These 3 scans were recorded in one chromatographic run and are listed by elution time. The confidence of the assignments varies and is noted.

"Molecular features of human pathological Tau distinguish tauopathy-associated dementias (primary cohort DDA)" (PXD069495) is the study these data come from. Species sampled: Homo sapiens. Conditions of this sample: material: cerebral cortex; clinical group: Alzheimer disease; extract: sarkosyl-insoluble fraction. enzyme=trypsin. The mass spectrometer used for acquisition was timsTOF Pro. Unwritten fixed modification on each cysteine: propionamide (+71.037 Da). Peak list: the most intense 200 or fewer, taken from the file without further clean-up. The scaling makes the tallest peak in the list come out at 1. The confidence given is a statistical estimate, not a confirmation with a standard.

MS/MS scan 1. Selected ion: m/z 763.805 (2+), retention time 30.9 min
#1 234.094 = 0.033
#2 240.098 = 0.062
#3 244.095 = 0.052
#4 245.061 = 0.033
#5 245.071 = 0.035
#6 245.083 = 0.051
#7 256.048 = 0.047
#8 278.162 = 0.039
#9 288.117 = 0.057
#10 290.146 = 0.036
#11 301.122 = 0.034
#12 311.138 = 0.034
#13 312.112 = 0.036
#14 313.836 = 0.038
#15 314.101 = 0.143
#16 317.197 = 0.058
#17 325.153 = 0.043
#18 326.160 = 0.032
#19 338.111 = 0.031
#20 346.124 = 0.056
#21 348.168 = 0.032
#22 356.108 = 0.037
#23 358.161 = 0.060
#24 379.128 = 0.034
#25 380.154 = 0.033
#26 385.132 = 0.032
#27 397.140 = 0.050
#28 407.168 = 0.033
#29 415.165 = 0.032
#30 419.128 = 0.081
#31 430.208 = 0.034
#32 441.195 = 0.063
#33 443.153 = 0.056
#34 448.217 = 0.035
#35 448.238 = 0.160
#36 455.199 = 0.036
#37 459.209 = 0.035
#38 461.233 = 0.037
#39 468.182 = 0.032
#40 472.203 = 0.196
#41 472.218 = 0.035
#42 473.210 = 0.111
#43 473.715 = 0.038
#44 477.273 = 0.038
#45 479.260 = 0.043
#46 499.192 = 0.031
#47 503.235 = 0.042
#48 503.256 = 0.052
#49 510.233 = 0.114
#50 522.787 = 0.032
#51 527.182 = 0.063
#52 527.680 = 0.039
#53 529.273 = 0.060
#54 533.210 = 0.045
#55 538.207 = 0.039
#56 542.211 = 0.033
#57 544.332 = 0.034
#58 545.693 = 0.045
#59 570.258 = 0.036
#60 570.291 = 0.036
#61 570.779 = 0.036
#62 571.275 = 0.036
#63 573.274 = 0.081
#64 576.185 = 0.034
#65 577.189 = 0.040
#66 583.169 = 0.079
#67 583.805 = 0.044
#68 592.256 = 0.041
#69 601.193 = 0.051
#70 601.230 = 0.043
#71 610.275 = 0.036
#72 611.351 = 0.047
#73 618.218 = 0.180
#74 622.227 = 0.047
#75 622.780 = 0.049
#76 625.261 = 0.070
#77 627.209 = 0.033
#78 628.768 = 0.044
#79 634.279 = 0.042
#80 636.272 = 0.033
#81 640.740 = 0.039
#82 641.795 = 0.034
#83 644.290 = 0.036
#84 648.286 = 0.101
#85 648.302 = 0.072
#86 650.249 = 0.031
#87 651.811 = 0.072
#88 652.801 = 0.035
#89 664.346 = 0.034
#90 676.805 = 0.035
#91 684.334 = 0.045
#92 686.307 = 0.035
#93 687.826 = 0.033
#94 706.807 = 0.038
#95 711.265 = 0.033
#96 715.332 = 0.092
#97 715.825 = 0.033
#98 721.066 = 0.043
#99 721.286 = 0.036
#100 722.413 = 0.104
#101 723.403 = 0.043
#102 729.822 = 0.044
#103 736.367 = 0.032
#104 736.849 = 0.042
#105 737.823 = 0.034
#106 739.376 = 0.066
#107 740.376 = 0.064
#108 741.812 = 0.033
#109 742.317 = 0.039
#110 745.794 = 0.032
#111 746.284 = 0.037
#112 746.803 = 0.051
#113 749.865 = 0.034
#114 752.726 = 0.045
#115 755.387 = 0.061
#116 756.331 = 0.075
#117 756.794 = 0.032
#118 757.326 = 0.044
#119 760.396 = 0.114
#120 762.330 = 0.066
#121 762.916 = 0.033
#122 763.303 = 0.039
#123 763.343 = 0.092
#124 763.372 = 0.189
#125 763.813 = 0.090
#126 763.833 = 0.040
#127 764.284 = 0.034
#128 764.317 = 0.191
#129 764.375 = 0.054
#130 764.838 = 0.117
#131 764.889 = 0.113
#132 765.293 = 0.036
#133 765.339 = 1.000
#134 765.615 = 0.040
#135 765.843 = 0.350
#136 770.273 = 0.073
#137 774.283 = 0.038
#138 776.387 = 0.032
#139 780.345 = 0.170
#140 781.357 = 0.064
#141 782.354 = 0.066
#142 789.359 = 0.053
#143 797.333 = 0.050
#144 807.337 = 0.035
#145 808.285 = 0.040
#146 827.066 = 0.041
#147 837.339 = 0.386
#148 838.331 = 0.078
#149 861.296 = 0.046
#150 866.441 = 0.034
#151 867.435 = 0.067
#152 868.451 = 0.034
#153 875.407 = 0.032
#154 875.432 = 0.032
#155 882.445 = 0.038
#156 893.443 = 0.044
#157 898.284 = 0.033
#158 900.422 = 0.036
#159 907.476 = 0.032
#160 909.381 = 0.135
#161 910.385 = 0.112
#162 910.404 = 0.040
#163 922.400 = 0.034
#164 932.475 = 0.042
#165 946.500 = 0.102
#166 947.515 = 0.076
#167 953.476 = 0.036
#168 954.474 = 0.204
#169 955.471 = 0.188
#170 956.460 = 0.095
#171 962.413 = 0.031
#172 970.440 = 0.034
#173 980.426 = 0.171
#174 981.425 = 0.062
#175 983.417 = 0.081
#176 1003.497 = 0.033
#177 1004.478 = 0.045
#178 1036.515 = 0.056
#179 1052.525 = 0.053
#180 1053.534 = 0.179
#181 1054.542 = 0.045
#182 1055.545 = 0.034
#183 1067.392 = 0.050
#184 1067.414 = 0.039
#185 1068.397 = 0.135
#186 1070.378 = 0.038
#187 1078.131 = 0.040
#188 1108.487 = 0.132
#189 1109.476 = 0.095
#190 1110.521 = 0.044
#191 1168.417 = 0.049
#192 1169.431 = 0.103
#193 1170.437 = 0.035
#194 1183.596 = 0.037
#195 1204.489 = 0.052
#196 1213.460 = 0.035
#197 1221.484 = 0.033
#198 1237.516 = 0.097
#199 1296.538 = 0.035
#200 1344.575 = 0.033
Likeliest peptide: DCEQAENW[+31.9898]MAAR, highly likely, 85%
Elemental formula: C60H91N19O24S2
Intensity explained: 12%
Bond coverage: 8 of 11
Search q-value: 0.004
Measured neutral mass: 1525.595 Da
Peak identities:
- 317.197: y3
- 448.238: y4
- 780.345: y6
- 909.381: y7
- 455.199: y7²⁺
- 980.426: y8
- 1108.487: y9
- 1237.516: y10
- 419.128: b3
- 618.218: b5
- 861.296: b7
- 962.413: y8-H2O
- 601.193: b5-NH3
- 910.385: y7 M+1
- 981.425: y8 M+1

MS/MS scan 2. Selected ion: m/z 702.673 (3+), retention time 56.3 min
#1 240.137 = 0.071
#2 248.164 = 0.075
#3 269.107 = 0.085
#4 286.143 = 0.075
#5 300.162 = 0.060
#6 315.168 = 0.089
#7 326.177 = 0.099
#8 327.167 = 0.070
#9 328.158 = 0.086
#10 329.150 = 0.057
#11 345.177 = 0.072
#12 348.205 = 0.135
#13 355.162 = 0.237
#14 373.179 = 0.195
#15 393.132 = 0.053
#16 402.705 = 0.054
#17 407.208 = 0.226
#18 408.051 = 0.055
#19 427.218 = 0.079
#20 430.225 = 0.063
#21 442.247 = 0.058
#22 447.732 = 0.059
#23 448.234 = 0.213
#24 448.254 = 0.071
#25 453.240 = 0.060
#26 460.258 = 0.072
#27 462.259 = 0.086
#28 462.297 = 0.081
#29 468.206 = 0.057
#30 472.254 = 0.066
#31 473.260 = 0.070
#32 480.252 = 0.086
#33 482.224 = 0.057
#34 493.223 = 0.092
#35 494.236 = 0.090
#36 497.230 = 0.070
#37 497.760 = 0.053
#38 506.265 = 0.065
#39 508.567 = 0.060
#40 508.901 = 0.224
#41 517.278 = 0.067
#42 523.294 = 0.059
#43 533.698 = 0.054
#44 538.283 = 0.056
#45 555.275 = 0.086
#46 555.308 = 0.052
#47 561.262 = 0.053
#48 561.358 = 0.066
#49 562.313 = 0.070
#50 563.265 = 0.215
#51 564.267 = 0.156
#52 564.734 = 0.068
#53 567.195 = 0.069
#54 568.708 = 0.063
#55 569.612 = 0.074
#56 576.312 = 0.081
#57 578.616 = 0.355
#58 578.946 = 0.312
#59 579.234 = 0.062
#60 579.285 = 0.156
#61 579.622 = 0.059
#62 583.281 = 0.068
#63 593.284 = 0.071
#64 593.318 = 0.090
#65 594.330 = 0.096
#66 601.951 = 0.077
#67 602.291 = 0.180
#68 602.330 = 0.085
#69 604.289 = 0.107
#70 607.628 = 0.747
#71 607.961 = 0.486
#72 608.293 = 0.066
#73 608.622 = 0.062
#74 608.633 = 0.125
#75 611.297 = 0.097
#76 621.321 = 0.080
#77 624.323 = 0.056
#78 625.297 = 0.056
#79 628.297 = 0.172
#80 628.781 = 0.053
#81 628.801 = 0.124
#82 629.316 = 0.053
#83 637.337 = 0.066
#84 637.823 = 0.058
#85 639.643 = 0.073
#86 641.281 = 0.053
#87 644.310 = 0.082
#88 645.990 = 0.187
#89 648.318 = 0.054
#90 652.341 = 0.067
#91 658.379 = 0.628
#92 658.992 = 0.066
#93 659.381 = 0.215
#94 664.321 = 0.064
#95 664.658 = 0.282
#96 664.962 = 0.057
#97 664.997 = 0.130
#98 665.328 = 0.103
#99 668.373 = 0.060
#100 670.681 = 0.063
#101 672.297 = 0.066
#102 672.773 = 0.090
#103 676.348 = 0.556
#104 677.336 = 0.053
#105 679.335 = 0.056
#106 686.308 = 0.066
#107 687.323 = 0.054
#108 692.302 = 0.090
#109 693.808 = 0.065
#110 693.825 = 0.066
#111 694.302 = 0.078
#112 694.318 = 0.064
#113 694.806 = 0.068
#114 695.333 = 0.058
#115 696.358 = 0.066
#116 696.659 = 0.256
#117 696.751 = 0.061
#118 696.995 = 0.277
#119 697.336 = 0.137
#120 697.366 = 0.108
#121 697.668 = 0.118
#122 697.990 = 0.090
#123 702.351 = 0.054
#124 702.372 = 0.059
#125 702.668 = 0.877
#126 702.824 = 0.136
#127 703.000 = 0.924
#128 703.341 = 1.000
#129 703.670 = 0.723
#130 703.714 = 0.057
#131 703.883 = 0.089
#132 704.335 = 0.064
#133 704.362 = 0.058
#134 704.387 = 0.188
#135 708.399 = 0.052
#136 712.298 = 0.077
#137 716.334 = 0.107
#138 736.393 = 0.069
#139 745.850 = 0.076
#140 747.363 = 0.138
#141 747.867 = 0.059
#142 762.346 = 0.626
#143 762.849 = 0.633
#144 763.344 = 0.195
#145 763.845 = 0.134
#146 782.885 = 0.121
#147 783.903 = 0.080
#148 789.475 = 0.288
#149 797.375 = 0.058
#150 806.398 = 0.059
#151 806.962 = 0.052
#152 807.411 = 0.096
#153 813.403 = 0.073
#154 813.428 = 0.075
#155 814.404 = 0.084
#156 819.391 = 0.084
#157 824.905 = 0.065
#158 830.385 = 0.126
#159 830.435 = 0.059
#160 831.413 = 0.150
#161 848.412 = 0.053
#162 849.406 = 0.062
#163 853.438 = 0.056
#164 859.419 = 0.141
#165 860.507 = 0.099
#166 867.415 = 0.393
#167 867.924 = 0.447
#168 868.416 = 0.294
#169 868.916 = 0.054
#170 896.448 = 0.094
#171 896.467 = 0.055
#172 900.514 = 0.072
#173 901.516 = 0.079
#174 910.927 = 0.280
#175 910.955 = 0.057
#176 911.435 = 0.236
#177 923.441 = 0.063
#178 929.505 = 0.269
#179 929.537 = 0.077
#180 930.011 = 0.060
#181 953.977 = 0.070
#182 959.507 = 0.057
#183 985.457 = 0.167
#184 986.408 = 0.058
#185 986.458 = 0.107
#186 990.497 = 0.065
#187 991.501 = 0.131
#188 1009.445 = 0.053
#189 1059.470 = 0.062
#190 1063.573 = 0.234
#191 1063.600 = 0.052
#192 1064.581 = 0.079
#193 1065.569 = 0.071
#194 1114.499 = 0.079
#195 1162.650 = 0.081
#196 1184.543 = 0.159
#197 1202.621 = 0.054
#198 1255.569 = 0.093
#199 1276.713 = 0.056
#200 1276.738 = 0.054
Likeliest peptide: N[+0.9840]GLSPIHMAAQGDHLDCVR, highly likely, 90%
Elemental formula: C87H140N28O29S2
Intensity explained: 38%
Bond coverage: 12 of 18
Measured neutral mass: 2104.997 Da
Peak identities:
- 448.234: y3
- 563.265: y4
- 676.348: y5
- 813.403: y6
- 407.208: y6²⁺
- 985.457: y8
- 493.223: y8²⁺
- 1184.543: y10
- 1255.569: y11
- 628.297: y11²⁺
- 693.825: y12²⁺
- 762.346: y13²⁺
- 867.415: y15²⁺
- 910.927: y16²⁺
- 607.628: y16³⁺
- 664.321: y18³⁺
- 286.143: b3
- 373.179: b4
- 430.225: y3-H2O
- 355.162: b4-H2O
- 345.177: a4
- 696.659: precursor-H2O³⁺
- 702.668: precursor³⁺
- 348.205: PIH internal
- 621.321: PIHMAA internal
- 564.267: y4 M+1
- 607.961: y16³⁺ M+1
- 608.293: y16³⁺ M+2
- 608.633: y16³⁺ M+3
- 628.801: y11²⁺ M+1
- 696.995: precursor-H2O³⁺ M+1
- 697.336: precursor-H2O³⁺ M+2
- 697.668: precursor-H2O³⁺ M+3
- 703.000: precursor³⁺ M+1
- 762.849: y13²⁺ M+1
- 763.344: y13²⁺ M+2
- 763.845: y13²⁺ M+3
- 911.435: y16²⁺ M+1
- 986.458: y8 M+1

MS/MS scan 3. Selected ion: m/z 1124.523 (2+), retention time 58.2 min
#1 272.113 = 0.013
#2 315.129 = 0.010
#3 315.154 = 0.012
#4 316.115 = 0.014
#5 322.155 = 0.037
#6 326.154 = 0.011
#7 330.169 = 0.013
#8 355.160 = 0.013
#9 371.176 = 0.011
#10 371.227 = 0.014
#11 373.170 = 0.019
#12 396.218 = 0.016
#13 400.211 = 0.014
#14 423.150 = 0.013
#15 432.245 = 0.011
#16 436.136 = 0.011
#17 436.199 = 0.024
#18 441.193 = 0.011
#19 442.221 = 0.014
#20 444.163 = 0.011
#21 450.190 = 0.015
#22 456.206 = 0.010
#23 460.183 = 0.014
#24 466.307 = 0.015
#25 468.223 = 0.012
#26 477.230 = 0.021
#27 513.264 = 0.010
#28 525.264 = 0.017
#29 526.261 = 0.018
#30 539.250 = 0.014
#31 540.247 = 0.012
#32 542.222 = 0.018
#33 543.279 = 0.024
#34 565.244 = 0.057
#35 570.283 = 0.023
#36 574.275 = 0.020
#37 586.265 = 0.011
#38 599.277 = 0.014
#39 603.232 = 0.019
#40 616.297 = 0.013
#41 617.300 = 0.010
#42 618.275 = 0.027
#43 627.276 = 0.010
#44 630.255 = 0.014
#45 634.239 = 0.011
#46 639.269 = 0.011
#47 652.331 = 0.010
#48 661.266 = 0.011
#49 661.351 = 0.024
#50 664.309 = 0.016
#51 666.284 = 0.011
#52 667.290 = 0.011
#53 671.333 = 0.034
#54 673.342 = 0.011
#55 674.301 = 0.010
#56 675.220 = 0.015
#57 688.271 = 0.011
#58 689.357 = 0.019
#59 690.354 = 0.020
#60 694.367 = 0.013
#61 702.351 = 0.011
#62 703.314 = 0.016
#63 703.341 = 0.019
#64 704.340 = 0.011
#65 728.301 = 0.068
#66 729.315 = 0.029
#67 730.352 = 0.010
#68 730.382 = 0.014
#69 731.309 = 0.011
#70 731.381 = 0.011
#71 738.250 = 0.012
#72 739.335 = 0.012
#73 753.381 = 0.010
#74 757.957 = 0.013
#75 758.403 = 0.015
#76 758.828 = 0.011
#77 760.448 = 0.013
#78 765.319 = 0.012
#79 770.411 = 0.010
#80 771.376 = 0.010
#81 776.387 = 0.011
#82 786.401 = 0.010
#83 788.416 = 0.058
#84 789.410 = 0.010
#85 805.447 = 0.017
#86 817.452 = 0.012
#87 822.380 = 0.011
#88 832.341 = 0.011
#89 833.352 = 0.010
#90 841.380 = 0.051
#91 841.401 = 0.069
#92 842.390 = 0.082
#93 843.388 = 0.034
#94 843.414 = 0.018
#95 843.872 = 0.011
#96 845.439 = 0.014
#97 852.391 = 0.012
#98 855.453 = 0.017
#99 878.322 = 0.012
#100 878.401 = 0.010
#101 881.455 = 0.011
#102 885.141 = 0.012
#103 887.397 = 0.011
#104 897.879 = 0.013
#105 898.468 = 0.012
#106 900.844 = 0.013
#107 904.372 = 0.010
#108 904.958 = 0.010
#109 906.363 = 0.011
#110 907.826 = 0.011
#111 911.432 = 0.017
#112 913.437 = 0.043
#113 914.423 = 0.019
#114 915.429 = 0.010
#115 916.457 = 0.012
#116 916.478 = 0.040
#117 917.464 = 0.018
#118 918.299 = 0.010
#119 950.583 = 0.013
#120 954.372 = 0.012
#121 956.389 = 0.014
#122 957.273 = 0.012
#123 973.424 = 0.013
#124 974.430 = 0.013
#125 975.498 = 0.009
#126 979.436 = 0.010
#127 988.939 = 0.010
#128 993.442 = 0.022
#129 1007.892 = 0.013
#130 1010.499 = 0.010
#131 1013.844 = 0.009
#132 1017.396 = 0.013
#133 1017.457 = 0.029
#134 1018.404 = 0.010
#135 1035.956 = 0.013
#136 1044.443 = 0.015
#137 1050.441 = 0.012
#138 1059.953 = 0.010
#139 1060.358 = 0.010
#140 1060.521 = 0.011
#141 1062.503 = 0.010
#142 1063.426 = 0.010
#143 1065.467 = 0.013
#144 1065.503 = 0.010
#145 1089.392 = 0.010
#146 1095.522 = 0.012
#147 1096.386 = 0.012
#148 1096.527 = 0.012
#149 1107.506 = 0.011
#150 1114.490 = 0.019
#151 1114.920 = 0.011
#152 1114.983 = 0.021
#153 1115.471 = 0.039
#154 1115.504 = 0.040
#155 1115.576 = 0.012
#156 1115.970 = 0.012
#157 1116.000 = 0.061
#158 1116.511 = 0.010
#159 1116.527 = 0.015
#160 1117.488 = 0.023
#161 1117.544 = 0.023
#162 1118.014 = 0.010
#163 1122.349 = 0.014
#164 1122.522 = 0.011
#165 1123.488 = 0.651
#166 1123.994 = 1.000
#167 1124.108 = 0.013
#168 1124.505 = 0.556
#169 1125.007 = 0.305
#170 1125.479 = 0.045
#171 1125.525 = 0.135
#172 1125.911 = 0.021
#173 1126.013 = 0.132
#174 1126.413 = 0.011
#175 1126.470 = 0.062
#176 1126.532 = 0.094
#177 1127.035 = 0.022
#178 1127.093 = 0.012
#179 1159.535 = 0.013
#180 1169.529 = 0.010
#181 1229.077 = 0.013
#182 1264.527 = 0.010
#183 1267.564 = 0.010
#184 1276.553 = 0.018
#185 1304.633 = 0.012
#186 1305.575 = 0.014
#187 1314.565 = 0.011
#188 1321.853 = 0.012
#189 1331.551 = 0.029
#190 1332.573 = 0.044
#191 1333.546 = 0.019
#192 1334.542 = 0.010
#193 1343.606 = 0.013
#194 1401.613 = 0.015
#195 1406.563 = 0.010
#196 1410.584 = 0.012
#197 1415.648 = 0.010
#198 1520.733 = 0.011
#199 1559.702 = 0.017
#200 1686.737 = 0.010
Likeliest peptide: TISASTQVQGGDFN[+0.9840]LYENM[+15.9949]R, more likely than not, 80%
Measured neutral mass: 2247.031 Da
Peak identities:
- 322.155: y2
- 436.199: y3
- 565.244: y4
- 728.301: y5
- 841.380: y6
- 1332.573: y11
- 1559.702: y13
- 1017.457: y18²⁺
- 689.357: b7
- 788.416: b8
- 916.478: b9
- 1520.733: b15
- 664.309: y5-CH4SO
- 1314.565: y11-H2O
- 1065.467: y19-NH3²⁺
- 543.279: b6-H2O
- 671.333: b7-H2O
- 770.411: b8-H2O
- 898.468: b9-H2O
- 661.351: a7
- 1115.504: precursor-H2O²⁺
- 1116.000: precursor-NH3²⁺
- 539.250: FN[+0.9840]LY internal
- 1116.511: precursor-NH3²⁺ M+1